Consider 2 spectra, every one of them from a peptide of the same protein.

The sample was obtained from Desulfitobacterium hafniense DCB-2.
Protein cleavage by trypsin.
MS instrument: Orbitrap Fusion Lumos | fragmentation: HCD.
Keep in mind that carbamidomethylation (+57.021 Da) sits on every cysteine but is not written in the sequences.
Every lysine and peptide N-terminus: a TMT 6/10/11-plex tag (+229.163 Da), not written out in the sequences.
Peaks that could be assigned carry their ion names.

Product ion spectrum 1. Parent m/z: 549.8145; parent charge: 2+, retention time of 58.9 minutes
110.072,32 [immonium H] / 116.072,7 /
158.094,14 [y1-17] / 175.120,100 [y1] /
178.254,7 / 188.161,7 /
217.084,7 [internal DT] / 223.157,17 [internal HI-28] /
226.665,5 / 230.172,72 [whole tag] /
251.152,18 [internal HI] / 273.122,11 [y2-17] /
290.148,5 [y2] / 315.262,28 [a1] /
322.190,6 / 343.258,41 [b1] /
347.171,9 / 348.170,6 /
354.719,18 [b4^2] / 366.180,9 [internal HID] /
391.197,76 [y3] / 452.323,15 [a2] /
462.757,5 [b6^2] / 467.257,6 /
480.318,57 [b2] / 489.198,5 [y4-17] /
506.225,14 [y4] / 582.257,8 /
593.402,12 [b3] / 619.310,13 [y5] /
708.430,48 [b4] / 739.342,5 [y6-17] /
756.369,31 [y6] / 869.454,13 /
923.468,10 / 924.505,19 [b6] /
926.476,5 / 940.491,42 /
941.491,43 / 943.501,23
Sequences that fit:
  LHIDTDR	very high, 99%

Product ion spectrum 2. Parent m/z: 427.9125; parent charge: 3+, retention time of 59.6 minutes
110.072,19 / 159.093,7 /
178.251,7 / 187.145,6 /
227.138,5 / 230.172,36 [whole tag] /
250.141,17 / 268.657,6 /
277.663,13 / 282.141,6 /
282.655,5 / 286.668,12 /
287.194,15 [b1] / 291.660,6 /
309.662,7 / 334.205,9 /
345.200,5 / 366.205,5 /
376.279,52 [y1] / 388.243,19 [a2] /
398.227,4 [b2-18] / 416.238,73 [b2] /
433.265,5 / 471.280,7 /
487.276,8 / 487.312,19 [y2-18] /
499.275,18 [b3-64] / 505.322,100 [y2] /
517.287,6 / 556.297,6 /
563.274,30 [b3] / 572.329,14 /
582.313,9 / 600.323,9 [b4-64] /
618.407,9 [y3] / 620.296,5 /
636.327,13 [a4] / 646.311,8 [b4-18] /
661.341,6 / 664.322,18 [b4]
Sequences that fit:
  GEM[+15.9949]TIEK	very high, 99%

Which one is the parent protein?
PEGA domain-containing protein (Dhaf_4294, B8FUM9).

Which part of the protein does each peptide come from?
GEMTIEK (77-83), LHIDTDR (90-96).

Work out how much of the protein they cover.
The peptides include 14 of the 376 residues of the protein (4%).